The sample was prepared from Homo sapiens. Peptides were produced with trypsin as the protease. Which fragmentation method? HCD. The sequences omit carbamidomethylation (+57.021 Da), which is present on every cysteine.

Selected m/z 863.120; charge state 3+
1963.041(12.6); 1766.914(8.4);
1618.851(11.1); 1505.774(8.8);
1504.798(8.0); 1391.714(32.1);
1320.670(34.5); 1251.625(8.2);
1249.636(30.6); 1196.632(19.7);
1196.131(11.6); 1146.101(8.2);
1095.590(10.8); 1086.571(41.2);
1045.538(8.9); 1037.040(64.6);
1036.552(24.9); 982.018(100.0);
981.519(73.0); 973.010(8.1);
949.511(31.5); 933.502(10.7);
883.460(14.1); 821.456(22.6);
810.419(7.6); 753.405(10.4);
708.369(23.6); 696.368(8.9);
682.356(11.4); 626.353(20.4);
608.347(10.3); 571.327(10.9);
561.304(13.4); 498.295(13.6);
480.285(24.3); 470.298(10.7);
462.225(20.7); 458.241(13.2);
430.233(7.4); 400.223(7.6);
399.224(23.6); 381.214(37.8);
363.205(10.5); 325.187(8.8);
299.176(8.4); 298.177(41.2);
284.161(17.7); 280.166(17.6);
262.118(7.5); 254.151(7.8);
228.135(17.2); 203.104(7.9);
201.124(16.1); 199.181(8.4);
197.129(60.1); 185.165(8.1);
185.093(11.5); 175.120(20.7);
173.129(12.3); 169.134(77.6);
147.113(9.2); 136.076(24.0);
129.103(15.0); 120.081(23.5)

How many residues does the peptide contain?
The peptide is 23 residues long.

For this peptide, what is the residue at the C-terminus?
Arginine [R].

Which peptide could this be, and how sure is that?
  PVTTVQPVFNLAAYHQLFVGTER (strong, 90%)

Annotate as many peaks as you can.
175.120 is y(1) +R, 561.304 is y(5), 708.369 is y(6) +F, 821.456 is y(7) +L, 949.511 is y(8) +Q, 1086.571 is y(9) +H, 1249.636 is y(10) +Y, 1320.670 is y(11) +A, 1391.714 is y(12) +A, 696.368 is y(12)²⁺, 1504.798 is y(13) +L, 1618.851 is y(14) +N, 883.460 is y(15)²⁺ +F, 981.519 is y(17)²⁺ +PV, 1045.538 is y(18)²⁺ +Q, 1196.131 is y(21)²⁺ +TTV, 197.129 is b(2) +PV, 298.177 is b(3) +T, 399.224 is b(4) +T, 498.295 is b(5) +V, 626.353 is b(6) +Q, 1766.914 is b(16), 973.010 is y(17)-NH3²⁺, 1036.552 is y(18)-H2O²⁺, 1037.040 is y(18)-NH3²⁺, 280.166 is b(3)-H2O, 381.214 is b(4)-H2O, 480.285 is b(5)-H2O, 608.347 is b(6)-H2O, 169.134 is a(2), 470.298 is a(5), 173.129 is VT-CO internal, 185.093 is TT-H2O internal, 201.124 is VT internal, 203.104 is TT internal, 228.135 is VQ internal, 262.118 is FN internal, 325.187 is VQP internal, 430.233 is TTVQ internal, 458.241 is PVFN internal, 571.327 is PVFNL internal, 120.081 is immonium F, 136.076 is immonium Y, 982.018 is y(17)²⁺+i, 1196.632 is y(21)²⁺+i

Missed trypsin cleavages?
None present.

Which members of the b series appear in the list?
b2, b3, b4, b5, b6 and b16.

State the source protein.
Actin-related protein 5 (ACTR5, Q9H9F9), residues 426 to 448.

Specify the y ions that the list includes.
y1, y5, y6, y7, y8, y9, y10, y11, y12, y13, y14, y15, y17, y18 and y21.